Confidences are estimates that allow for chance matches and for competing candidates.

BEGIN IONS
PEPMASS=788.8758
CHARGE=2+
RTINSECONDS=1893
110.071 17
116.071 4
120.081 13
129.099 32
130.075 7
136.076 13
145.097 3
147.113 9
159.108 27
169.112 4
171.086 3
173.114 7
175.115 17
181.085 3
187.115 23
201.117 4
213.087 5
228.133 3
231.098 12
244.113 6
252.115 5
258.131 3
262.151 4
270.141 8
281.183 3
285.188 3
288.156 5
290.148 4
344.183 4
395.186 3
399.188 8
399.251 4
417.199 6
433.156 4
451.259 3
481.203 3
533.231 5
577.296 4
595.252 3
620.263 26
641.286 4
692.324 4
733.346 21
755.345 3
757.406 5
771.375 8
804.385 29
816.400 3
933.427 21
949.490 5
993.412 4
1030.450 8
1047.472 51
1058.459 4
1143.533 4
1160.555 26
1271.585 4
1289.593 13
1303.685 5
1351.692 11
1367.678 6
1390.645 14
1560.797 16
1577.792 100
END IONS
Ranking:
1) SVTELNEALSNEDR - confident, 99%
Modified residues: none
Molecular formula: C63H105N19O28
Precursor mass error: -0.4 ppm
Explained intensity: 38%
Cleavages seen: 10 of 13
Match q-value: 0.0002
Observed mass: 1575.737 Da
Peak identities: {"b3-H2O": 270.141, "b3": 288.156, "y2": 290.148, "TEL internal": 344.183, "b4-H2O": 399.188, "b4": 417.199, "y4": 533.231, "y5": 620.263, "y6": 733.346, "y7": 804.385, "y8": 933.427, "y9-NH3": 1030.450, "y9": 1047.472, "y10-NH3": 1143.533, "y10": 1160.555, "y11-H2O": 1271.585, "y11": 1289.593, "y12": 1390.645}

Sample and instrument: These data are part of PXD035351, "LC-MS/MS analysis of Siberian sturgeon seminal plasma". Organism of origin: Acipenser baerii. Experimental condition: material: seminal plasma; treatment: LH-RH injection. The protein sample was treated with trypsin for digestion. Mass spectrometer: Orbitrap Exploris 480.